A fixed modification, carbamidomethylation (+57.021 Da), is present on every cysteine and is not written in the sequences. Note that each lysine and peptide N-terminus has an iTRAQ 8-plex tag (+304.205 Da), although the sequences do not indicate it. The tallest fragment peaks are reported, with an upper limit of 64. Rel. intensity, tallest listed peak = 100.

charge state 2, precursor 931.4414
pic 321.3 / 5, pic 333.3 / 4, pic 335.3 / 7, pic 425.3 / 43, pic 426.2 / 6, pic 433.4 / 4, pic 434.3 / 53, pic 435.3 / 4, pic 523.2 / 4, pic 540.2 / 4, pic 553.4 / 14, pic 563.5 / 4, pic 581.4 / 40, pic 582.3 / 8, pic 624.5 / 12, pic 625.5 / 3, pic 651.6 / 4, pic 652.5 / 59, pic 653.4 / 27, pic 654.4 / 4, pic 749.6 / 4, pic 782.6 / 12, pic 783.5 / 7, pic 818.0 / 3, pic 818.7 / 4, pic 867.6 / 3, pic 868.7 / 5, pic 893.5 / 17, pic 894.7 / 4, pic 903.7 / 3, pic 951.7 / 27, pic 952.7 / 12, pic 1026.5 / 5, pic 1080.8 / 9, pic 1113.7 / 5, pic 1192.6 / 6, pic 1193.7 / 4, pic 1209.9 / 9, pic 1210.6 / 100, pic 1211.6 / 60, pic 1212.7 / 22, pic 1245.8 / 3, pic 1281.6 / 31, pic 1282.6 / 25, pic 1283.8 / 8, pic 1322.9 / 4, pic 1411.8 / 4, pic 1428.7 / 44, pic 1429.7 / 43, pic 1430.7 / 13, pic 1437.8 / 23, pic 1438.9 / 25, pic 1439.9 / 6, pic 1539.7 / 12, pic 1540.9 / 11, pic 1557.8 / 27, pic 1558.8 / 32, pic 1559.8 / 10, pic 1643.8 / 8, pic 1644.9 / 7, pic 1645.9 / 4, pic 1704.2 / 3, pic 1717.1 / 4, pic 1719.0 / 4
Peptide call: EFAPSDEELDSYR, near certain, 99%
Mods: only the fixed ones | Share of listed intensity explained: 77% | Bond coverage: 10 of 12 | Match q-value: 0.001 | Protein: Sperm-associated antigen 7 (Spag7, A6HG90) | Residues the ladder does not order: S11-R13
Peaks accounted for:
y2-NH3 321.3
y3 425.3
y3 isotope 426.2
b1 434.3
b1 isotope 435.3
y4-NH3 523.2
y4 540.2
a2 553.4
b2-H2O 563.5
b2 581.4
b2 isotope 582.3
a3 624.5
b3 652.5
y5 653.4
y5 isotope 654.4
b4 749.6
y6 782.6
y6 isotope 783.5
y7-H2O 893.5
y7-H2O isotope 894.7
b6 951.7
b6 isotope 952.7
y8 1026.5
b7 1080.8
y9 1113.7
y10-H2O 1192.6
y10-H2O isotope 1193.7
y10 1210.6
y10 isotope 1211.6
y11 1281.6
y11 isotope 1282.6
b9 1322.9
y12-NH3 1411.8
y12 1428.7
y12 isotope 1429.7
b10 1437.8
b10 isotope 1438.9

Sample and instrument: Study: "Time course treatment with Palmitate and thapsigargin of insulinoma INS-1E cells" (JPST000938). The sample originates from Rattus rattus. Sample details: material: INS-1E insulinoma cells; strain: INS-1E. The digest was prepared with trypsin. Data were collected with CID fragmentation on LTQ Orbitrap Velos. Fragment tolerance: 0.5 m/z.